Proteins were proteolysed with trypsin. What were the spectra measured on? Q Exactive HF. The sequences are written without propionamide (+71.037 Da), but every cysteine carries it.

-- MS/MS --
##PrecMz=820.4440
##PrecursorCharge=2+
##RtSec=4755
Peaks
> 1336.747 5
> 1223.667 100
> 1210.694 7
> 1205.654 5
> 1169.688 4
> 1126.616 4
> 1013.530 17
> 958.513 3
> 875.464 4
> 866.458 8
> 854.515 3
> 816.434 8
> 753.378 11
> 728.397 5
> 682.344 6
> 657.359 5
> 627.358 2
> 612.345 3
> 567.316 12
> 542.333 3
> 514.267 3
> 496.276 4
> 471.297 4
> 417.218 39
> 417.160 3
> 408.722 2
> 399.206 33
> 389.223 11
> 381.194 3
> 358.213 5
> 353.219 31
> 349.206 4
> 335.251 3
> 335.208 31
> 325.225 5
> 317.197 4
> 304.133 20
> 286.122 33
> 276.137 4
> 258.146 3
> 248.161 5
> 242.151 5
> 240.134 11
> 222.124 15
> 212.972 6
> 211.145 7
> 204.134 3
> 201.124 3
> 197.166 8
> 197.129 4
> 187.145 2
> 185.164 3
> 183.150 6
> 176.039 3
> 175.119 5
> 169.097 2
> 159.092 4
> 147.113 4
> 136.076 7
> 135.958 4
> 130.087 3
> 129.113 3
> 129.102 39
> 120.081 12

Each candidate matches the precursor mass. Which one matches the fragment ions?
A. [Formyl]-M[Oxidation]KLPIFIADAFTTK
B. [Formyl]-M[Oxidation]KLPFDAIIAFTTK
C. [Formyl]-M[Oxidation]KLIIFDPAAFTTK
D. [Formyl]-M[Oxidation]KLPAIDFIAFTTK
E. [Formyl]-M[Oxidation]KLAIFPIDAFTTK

Candidate A: [Formyl]-M[Oxidation]KLPIFIADAFTTK.

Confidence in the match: 90%
Fragment matches:
| m/z | ion |
|---|---|
| 120.081 | immonium F |
| 129.102 | y1-H2O |
| 130.087 | y1-NH3 |
| 147.113 | y1 |
| 176.039 | b1 |
| 183.150 | int LP-CO |
| 211.145 | int LP |
| 240.134 | b2-CH4SO |
| 248.161 | y2 |
| 276.137 | a2 |
| 286.122 | b2-H2O |
| 304.133 | b2 |
| 349.206 | y3 |
| 353.219 | b3-CH4SO |
| 358.213 | int PIF |
| 389.223 | a3 |
| 399.206 | b3-H2O |
| 417.218 | b3 |
| 471.297 | int LPIF |
| 496.276 | y4 |
| 514.267 | b4 |
| 542.333 | int PIFIA |
| 567.316 | y5 |
| 612.345 | y11++ |
| 627.358 | b5 |
| 657.359 | int PIFIAD |
| 682.344 | y6 |
| 753.378 | y7 |
| 866.458 | y8 |
| 1013.530 | y9 |
| 1126.616 | y10 |
| 1205.654 | y11-H2O |
| 1223.667 | y11 |
| 1336.747 | y12 |